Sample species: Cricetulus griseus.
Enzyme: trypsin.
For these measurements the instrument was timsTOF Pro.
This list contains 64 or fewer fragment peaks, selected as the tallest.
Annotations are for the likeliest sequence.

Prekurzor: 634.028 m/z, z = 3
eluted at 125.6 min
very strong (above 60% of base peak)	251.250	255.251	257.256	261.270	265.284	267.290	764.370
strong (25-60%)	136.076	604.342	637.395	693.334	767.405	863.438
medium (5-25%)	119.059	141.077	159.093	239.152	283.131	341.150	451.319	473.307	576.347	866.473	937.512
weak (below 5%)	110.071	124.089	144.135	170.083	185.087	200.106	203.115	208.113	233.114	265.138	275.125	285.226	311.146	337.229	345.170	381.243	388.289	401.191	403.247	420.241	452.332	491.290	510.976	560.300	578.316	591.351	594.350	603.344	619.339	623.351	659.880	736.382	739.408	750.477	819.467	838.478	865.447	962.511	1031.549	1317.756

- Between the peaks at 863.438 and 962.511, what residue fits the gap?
  The residue mass of valine (V) is 99.068, which matches the gap of 99.073.

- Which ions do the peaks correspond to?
  159.093 = imm. W, 420.241 = b1, 451.319 = y1, 560.300 = b3-H2O, 578.316 = b3, 637.395 = y2, 693.334 = b4, 750.477 = y3, 764.370 = b5, 863.438 = b6, 962.511 = b7

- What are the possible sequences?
  [TMTpro]-DASDAVVSTIWK[TMTpro] (confidence 99%)

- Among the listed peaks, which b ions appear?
  b1, b3, b4, b5, b6 and b7.